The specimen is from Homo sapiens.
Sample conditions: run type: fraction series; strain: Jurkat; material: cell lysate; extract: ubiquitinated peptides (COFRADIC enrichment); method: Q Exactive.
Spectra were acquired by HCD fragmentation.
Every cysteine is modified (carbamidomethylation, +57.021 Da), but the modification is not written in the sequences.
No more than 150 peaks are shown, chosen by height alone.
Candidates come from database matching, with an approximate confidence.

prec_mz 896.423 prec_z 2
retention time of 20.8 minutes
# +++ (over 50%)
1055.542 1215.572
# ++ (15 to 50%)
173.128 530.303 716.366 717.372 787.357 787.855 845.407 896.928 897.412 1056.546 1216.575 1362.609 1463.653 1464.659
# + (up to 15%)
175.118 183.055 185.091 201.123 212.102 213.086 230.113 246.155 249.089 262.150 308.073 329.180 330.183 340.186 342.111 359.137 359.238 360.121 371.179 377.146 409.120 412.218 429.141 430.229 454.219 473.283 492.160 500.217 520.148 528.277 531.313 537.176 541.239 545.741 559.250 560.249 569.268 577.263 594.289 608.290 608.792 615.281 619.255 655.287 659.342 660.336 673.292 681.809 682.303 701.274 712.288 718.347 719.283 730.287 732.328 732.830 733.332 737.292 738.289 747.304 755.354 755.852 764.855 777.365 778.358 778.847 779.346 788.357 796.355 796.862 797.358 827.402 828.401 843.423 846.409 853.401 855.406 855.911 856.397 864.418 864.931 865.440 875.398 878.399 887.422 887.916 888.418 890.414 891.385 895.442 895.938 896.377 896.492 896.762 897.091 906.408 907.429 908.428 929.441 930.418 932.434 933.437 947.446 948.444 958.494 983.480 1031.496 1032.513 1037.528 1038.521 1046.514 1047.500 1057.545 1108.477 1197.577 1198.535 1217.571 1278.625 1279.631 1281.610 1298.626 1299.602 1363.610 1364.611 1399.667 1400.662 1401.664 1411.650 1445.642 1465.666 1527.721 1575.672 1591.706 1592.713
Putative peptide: SIQTM(ox)CPIEGEGNIAR, 0.99
Formula: C72H122N22O27S2; Bond coverage: 14 of 15; From protein: Aminoacyl tRNA synthase complex-interacting multifunctional protein 2 (AIMP2, Q13155); Neutral mass: 1790.831 Da
Fragment ions:
1055.54  y10
1215.57  y11
1056.55  y10+i
716.37  y7
1216.58  y11+i
845.41  y8
1463.65  y13
173.13  a2
787.86  y14-17(2+)
530.30  y5
1464.66  y13+i
787.36  y14-18(2+)
1362.61  y12
717.37  y7+i
846.41  y8+i
201.12  b2
175.12  y1
329.18  b3
1363.61  y12+i
246.16  y2
788.36  y14-17(2+)+i
1057.55  y10+2i
559.25  b5-18
377.15  QTM(ox) internal
1217.57  y11+2i
430.23  b4
958.49  y9
1465.67  y13+2i
409.12  TM(ox)C internal
719.28  b6-18
888.42  p-18(2+)+2i
732.83  y13(2+)+i
608.29  y11(2+)
887.42  p-18(2+)
887.92  p-18(2+)+i
864.42  p-64(2+)
412.22  b4-18
796.36  y14(2+)
249.09  TM(ox) internal
1038.52  y10-17
737.29  b6
732.33  y13(2+)
796.86  y14(2+)+i
608.79  y11(2+)+i
577.26  b5
230.11  QT internal
1198.54  y11-17
1364.61  y12+2i
659.34  y6
681.81  y12(2+)
500.22  CPIE internal
359.24  y3
212.10  QT-18 internal
797.36  y14(2+)+2i
537.18  QTM(ox)C internal
359.14  QTM(ox)-18 internal
1591.71  y14
308.07  M(ox)C internal
528.28  y10(2+)
827.40  y8-18
473.28  y4
1037.53  y10-18
330.18  b3+i
1592.71  y14+i
560.25  b5-18+i
738.29  b6+i
1445.64  y13-18
340.19  PIE internal
1527.72  y14-64
733.33  y13(2+)+2i
673.29  y12-17(2+)
828.40  y8-18+i